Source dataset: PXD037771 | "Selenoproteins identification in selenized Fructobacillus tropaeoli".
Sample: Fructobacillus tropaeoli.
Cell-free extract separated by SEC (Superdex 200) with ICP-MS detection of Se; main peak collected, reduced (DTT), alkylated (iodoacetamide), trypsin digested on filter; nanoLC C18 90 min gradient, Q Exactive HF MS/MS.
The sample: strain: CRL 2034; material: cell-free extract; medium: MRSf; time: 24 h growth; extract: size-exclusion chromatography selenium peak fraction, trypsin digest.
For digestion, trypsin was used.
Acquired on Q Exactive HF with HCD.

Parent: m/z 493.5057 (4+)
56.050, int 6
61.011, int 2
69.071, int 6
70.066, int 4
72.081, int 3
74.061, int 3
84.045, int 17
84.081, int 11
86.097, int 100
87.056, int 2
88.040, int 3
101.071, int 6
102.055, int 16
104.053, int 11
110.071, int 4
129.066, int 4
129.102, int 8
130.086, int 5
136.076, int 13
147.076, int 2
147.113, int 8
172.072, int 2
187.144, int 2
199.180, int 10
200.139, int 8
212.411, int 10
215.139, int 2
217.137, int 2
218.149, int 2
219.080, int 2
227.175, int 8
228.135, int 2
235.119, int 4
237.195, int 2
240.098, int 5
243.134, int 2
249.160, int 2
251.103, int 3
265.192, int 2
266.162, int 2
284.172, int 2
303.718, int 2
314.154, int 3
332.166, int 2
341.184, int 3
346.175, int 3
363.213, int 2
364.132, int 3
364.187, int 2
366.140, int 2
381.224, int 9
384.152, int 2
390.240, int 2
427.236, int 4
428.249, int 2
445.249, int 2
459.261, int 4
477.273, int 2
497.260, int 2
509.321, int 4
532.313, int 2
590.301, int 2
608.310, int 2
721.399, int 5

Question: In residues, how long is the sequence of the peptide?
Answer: The peptide has 17 residues.

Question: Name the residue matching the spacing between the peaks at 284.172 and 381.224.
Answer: The spacing of 97.052 matches proline (P), whose residue mass is 97.053.

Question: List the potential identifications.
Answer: ILYSMIEQGNTPDKPHK (confident)

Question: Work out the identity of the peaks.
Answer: {"immonium L/I": 86.10, "immonium E-H2O": 84.05, "immonium E": 102.06, "immonium Y": 136.08, "immonium M": 104.05, "immonium K-NH3": 84.08, "a2": 199.18, "y3": 381.22, "y1-H2O": 129.10, "b2": 227.18, "y1": 147.11, "immonium Q": 101.07, "y1-NH3": 130.09, "b6": 721.40, "immonium P": 70.07, "y4": 509.32, "immonium H": 110.07, "internal PH": 235.12, "b4-H2O": 459.26, "internal SMI-H2O": 314.15, "internal LYS-H2O": 346.18, "internal PDK": 341.18, "y1(2+)": 74.06, "immonium D": 88.04, "internal YS": 251.10, "internal SMI": 332.17, "b5": 608.31, "y2": 284.17, "internal GN": 172.07, "b4": 477.27, "y9(2+)": 497.26, "internal SM": 219.08, "internal IE-CO": 215.14, "immonium N": 87.06, "internal LYS": 364.19, "y3-H2O": 363.21, "internal IE": 243.13, "y2-H2O": 266.16, "b5-H2O": 590.30, "b3": 390.24}

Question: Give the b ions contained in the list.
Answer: b2, b3, b4, b5 and b6.